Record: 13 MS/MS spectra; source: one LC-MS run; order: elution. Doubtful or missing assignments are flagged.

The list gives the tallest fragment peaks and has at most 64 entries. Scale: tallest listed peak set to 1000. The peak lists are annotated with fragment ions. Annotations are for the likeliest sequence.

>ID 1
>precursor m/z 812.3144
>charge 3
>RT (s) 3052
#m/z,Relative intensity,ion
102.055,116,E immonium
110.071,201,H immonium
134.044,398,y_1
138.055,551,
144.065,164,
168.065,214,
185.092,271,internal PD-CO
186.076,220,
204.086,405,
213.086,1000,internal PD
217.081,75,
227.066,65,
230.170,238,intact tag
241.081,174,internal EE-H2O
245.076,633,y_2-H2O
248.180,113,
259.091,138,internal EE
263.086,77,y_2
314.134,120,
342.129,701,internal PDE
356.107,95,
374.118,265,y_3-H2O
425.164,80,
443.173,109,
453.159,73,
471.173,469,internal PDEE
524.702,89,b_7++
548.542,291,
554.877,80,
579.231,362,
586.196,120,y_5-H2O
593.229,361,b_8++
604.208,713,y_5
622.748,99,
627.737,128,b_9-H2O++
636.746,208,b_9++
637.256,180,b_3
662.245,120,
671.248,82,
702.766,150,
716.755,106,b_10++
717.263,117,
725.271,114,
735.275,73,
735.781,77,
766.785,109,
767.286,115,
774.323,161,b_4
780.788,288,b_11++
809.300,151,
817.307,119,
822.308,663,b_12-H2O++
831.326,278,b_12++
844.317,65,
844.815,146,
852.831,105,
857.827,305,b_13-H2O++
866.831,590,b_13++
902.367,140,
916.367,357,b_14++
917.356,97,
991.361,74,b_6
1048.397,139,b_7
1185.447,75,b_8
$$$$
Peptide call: (tmt)-C(cam)C(cam)SHGC(cam)GHSC(cam)QTAVPDEED
P(correct): 0.99
Chemical formula: C90[13C]4H144N29[15N]O38S4
Calculated monoisotopic mass: 2433.9245 Da

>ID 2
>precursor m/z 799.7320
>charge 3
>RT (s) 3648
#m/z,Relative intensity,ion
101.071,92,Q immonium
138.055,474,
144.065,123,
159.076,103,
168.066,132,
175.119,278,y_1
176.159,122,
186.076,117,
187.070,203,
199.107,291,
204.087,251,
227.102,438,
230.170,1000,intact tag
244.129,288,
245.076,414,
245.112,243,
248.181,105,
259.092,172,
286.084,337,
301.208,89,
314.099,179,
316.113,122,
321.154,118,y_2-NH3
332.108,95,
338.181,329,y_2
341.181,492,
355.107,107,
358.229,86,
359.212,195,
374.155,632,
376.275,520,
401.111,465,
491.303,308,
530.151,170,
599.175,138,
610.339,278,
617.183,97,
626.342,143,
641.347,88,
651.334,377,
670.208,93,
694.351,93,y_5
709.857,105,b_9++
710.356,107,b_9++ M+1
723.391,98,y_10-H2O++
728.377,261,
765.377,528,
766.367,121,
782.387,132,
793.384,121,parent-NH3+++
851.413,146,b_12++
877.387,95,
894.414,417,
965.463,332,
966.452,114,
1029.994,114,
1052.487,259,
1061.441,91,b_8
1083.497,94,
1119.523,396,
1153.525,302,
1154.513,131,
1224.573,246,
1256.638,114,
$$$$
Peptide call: (tmt)-GNEEGSEEK(tmt)GPEVQEYR at M+2
P(correct): 0.50
Other candidates: none of these [0.50]

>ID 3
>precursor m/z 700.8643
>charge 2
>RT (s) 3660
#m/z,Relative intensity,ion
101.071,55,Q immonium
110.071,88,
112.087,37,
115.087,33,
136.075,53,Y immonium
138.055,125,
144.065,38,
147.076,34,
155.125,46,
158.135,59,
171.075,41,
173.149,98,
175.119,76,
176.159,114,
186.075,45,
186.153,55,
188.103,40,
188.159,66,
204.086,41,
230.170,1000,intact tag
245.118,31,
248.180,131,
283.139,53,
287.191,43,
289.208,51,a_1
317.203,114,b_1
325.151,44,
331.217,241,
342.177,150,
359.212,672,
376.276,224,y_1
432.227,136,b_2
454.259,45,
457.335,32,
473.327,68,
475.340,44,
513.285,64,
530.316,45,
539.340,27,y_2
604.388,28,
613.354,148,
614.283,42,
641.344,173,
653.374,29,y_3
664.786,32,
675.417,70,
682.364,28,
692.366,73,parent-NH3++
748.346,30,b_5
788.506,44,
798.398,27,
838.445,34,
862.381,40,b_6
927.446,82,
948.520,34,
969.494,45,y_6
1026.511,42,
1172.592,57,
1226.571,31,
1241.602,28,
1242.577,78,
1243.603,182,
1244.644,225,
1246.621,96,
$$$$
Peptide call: (tmt)-SDMGQNYK(tmt)
P(correct): 0.65
Other candidates: none of these [0.35]

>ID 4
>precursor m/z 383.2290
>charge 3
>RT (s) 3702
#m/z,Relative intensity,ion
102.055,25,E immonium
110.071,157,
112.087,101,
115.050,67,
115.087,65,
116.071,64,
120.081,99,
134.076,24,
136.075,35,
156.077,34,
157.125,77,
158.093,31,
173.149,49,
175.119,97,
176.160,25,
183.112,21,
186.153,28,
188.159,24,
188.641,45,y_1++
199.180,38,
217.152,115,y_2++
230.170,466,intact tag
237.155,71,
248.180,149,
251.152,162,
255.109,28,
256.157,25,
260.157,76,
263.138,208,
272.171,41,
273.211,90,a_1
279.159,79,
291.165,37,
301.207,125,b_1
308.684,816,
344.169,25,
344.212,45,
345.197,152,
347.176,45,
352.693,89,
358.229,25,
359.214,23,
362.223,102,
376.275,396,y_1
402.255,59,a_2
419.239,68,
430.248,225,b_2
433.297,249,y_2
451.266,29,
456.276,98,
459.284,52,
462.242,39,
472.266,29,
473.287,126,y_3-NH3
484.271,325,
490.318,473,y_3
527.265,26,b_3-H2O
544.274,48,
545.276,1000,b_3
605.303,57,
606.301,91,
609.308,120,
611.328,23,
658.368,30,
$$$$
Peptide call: (tmt)-AEDLGGK(tmt)
P(correct): 0.95
Chemical formula: C44[13C]8H88N10[15N]2O16
Calculated monoisotopic mass: 1146.6650 Da

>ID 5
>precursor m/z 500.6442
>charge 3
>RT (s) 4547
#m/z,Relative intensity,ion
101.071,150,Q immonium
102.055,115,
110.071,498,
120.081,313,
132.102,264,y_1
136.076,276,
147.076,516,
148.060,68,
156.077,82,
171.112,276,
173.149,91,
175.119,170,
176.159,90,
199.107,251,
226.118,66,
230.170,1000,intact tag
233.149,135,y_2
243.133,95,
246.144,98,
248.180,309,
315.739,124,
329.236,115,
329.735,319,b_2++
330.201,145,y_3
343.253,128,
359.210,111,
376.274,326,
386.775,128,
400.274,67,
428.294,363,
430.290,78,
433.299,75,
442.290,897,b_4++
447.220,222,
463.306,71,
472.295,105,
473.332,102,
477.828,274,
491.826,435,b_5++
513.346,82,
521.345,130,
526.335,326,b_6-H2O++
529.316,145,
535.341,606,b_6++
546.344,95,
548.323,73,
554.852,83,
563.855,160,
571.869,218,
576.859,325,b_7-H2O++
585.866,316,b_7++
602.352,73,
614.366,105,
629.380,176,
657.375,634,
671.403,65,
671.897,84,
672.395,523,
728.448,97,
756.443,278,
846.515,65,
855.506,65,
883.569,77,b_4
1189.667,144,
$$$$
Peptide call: (tmt)-K(tmt)APQVSTPTL
P(correct): 0.99
Chemical formula: C62[13C]8H120N14[15N]2O19
Calculated monoisotopic mass: 1498.9125 Da

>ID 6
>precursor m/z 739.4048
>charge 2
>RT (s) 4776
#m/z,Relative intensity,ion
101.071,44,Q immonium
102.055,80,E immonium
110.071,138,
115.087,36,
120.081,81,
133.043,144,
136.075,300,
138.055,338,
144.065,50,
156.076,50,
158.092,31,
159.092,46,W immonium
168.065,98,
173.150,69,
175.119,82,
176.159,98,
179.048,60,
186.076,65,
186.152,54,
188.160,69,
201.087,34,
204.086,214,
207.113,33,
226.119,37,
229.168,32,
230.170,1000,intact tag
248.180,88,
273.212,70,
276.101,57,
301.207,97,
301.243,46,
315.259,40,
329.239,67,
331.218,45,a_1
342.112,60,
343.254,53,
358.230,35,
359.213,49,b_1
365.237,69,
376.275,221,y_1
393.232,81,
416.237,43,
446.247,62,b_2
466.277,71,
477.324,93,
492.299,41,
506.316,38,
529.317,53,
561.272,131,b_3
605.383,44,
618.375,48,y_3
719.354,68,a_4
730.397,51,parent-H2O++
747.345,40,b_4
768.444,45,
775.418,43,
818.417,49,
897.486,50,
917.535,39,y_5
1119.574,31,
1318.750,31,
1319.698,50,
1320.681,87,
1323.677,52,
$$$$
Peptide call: (tmt)-ESDWLNQK(tmt)
P(correct): 0.75
Other candidates: none of these [0.25]

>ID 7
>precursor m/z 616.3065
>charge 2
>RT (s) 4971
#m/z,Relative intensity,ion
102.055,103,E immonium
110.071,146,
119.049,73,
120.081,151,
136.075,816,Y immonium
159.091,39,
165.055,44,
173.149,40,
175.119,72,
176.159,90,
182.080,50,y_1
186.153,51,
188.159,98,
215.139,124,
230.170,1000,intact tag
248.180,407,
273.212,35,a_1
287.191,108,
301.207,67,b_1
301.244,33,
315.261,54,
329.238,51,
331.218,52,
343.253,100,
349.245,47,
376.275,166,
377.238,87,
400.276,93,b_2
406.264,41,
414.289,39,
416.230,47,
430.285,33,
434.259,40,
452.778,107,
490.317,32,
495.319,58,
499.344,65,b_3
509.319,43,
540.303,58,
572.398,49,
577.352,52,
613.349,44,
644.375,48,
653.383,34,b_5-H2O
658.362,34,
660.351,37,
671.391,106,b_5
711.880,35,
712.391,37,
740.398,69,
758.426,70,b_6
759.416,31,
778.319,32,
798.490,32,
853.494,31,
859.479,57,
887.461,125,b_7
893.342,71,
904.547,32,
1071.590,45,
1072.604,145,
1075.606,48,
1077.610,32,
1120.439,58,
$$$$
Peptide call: (tmt)-AVVGDSEYY
P(correct): 0.85
Other candidates: none of these [0.15]
Chemical formula: C53[13C]4H83N10[15N]O19
Calculated monoisotopic mass: 1230.5971 Da

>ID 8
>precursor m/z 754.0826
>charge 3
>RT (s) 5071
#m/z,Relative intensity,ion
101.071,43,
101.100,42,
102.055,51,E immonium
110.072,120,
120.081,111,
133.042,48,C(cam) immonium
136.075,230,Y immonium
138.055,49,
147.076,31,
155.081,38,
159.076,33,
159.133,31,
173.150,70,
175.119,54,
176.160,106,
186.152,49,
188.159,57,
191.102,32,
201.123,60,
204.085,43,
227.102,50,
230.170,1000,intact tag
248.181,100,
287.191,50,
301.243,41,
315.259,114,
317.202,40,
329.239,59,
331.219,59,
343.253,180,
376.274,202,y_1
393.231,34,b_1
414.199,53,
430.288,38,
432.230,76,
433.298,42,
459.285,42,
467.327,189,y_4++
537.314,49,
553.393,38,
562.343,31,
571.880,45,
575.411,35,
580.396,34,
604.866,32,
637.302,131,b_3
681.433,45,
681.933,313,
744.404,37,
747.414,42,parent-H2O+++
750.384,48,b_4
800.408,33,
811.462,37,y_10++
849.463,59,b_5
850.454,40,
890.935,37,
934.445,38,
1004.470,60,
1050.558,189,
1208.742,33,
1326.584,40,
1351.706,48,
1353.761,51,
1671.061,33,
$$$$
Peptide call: (tmt)-YEDLVSNC(cam)DSLK(tmt)K(tmt) at M+2
P(correct): 0.98
Chemical formula: C90[13C]12H167N20[15N]3O31S
Calculated monoisotopic mass: 2257.2233 Da

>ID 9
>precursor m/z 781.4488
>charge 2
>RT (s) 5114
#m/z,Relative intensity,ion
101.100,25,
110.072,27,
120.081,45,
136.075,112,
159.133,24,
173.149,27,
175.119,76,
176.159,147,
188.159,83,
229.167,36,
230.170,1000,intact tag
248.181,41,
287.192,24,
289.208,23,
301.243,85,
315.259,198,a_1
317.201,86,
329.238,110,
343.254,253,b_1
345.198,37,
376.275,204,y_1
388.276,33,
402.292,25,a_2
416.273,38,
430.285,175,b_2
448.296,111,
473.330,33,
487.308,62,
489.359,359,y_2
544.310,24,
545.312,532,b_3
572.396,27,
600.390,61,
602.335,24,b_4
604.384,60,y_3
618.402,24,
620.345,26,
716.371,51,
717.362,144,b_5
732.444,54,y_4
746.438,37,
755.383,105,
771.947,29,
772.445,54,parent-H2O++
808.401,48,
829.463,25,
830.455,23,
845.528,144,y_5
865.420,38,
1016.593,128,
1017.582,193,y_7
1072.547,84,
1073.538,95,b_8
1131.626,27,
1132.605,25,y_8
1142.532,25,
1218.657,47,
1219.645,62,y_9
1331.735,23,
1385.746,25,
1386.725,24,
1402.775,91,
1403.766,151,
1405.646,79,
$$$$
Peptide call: (tmt)-ISN(deam)GN(deam)IQDLK(tmt)
P(correct): 0.80
Other candidates: (tmt)-ISN(deam)GNIQDLK(tmt) at M+1 [0.20]
Deamidation and a 13C precursor both add about 1 Da.

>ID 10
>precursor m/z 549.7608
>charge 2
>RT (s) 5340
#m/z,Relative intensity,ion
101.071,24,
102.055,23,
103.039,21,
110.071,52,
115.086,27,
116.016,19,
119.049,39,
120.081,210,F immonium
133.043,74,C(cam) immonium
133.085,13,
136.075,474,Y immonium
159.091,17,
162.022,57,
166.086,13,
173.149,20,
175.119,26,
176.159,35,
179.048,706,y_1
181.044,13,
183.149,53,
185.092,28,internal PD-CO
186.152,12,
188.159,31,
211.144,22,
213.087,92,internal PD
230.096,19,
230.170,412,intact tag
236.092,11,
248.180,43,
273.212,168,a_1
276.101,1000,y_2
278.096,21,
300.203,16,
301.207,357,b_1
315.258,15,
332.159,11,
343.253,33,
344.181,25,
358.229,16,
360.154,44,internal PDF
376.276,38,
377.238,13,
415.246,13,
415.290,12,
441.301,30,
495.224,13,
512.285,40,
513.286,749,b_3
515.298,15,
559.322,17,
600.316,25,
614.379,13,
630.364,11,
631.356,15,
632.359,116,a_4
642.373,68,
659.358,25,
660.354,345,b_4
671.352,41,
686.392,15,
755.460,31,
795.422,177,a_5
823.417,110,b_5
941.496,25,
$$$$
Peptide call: (tmt)-APDFYPC(cam)
P(correct): 0.90
Chemical formula: C48[13C]4H72N9[15N]O14S
Calculated monoisotopic mass: 1097.5055 Da

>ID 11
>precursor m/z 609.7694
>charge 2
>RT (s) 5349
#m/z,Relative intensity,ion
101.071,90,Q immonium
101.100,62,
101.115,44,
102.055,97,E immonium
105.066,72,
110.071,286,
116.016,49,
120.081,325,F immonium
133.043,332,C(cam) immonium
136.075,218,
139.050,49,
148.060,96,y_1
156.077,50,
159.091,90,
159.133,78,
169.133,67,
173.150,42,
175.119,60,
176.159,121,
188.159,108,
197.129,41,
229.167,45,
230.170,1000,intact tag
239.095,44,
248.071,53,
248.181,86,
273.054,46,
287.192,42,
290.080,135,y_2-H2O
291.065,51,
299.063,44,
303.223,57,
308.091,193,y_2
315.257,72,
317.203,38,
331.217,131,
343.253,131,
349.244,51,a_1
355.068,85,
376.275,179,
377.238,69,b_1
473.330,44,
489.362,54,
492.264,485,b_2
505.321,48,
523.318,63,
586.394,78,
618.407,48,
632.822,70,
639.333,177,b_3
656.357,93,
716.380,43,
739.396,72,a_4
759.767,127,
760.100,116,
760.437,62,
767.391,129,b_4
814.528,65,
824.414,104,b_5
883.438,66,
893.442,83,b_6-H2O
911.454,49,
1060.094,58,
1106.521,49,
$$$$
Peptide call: (tmt)-FDFQGSC(cam)E
P(correct): 0.99
Chemical formula: C50[13C]4H76N11[15N]O18S
Calculated monoisotopic mass: 1217.5226 Da

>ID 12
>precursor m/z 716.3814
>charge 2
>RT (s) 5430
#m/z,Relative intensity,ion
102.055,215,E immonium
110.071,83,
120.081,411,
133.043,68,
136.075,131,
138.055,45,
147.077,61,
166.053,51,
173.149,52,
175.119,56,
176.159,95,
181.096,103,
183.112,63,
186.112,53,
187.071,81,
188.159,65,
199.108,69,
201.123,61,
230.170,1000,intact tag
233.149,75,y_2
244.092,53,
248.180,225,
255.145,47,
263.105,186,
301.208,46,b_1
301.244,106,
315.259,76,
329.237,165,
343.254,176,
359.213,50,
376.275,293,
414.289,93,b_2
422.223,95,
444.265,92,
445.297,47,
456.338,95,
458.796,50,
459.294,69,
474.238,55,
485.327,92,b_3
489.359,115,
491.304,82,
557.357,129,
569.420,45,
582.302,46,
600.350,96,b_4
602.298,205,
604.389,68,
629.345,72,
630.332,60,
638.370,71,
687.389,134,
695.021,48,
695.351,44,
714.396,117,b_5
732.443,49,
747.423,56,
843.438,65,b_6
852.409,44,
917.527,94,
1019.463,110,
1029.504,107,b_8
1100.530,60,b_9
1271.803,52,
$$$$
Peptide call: (tmt)-AIADNEADAVTL
P(correct): 0.90
Chemical formula: C58[13C]4H103N14[15N]O23
Calculated monoisotopic mass: 1430.7456 Da

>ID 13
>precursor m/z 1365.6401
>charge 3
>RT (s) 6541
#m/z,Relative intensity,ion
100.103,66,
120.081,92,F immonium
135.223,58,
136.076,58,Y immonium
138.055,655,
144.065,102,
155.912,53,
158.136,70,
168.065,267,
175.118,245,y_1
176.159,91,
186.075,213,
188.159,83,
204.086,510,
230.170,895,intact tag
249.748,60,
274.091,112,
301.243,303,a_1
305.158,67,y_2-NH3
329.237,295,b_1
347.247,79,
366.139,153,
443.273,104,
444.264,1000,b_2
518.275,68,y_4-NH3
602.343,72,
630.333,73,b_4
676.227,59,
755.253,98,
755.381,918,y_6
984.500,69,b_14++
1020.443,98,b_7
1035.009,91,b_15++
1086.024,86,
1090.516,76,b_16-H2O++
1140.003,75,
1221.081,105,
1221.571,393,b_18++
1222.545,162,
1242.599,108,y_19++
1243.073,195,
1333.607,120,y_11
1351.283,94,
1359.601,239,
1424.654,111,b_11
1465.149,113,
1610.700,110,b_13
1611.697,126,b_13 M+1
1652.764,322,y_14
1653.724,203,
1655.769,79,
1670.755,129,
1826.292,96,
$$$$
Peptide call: (tmt)-VN(deam)GEC(cam)TEFSAVADK(tmt)TEEDGVYSVNYDGYNVFR at M+1
P(correct): 0.90
Chemical formula: C173[13C]8H267N41[15N]2O63S
Calculated monoisotopic mass: 4092.8941 Da

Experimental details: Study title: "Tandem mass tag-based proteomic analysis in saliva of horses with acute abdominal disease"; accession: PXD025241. The sample originates from Equus caballus. The sample: material: saliva; mixed conditions: acute abdominal disease and healthy horses with pooled internal standard. Proteins were digested with trypsin. MS used: Q Exactive Plus.